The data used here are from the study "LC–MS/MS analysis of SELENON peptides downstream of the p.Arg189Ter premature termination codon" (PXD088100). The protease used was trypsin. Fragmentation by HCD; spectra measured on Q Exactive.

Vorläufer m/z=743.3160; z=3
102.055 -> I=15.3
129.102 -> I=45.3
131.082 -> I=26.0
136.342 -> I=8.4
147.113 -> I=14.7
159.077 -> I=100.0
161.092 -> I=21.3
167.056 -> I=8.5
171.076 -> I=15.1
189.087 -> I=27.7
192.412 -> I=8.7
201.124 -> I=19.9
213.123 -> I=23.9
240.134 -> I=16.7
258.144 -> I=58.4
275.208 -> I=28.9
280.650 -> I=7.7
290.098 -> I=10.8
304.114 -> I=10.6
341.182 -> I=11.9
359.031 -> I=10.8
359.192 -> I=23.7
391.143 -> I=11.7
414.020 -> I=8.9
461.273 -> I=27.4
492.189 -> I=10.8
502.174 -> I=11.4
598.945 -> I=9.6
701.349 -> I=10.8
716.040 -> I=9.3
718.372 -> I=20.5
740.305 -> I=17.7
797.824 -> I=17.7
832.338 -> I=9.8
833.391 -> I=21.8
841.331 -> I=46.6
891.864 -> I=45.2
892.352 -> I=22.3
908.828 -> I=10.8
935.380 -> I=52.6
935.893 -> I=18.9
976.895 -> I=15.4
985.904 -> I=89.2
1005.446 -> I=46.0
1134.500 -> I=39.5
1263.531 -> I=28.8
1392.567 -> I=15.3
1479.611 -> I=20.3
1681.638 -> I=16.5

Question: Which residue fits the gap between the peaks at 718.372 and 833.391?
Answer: The spacing comes out at 115.019. That corresponds to aspartate (D), residue mass 115.027.

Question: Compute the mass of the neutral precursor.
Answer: 2226.926 Da, which is the difference m/z − 1.00728 multiplied by 3.

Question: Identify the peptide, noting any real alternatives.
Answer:
  TGVTSTSDSEEEGDDQEGEKK (confident)

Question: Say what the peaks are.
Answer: 159.077 b2, 985.904 y18++, 258.144 b3, 935.380 y17++, 841.331 y15++, 1005.446 y9, 129.102 y1-H2O, 891.864 y16++, 1134.500 y10, 275.208 y2, 1263.531 y11, 189.087 TS internal, 461.273 y4, 131.082 a2, 359.192 b4, 833.391 y7, 161.092 TS-CO internal, 718.372 y6, 1479.611 y13, 201.124 VT internal, 797.824 y14++, 740.305 y13++, 240.134 b3-H2O, 1681.638 y15, 976.895 y18-H2O++, 102.055 Imm-E, 1392.567 y12, 171.076 TS-H2O internal, 147.113 y1, 341.182 b4-H2O, 391.143 STSD internal, 701.349 y6-NH3, 290.098 SDS internal, 304.114 TSD internal, 832.338 y15-H2O++

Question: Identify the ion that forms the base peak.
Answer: Assignment for m/z 159.077: b2, i.e. the first 2 residues (TG), charge 1+.

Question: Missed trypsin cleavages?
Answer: It contains 1, located after K20.

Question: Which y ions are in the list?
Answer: y1, y2, y4, y6, y7, y9, y10, y11, y12, y13, y14, y15, y16, y17 and y18.